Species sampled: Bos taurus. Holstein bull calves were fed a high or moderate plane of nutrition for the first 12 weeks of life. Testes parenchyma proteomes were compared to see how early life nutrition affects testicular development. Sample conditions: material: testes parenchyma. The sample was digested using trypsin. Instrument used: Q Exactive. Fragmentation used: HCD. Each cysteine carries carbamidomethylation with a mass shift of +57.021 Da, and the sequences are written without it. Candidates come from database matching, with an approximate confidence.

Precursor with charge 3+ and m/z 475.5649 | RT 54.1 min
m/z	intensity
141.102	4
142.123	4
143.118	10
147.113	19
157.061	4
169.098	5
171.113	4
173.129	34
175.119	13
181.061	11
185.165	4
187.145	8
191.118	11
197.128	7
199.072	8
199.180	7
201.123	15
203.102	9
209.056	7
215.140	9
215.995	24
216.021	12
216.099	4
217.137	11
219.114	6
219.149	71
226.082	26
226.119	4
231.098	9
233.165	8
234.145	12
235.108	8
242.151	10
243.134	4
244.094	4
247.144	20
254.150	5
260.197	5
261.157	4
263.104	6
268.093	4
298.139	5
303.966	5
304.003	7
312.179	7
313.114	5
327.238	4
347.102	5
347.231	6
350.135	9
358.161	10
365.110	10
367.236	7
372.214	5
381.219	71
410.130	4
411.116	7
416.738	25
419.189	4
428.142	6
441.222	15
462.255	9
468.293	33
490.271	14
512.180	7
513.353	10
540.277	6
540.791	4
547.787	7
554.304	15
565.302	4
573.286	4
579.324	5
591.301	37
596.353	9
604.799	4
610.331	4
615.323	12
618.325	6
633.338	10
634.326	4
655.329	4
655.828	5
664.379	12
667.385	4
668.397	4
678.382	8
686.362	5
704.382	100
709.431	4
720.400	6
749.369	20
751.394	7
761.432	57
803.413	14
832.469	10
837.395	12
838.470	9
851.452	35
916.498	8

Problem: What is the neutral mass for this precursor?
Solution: 1423.673 Da, where the mass equals 3 times (m/z − 1.00728).

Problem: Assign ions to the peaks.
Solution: 147.113 = y1 | 664.379 = y5 | 761.432 = y6 | 381.219 = y6²⁺ | 832.469 = y7 | 416.738 = y7²⁺ | 490.271 = y8²⁺ | 547.787 = y9²⁺ | 591.301 = y10²⁺ | 244.094 = b2 | 372.214 = y6-H2O²⁺ | 226.082 = b2-H2O | 313.114 = b3-H2O | 428.142 = b4-H2O | 216.099 = a2 | 350.135 = SDF internal | 615.323 = PFRVD internal

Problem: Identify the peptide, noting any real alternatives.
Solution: ENSDFAPFRVDK, confident, 99%
Likely also present: VFIEDISK, charge 2, m/z 475.76; its peaks: 234.145 = y2 | 247.144 = b2 | 347.231 = y3 | 462.255 = y4 | 704.382 = y6 | 851.452 = y7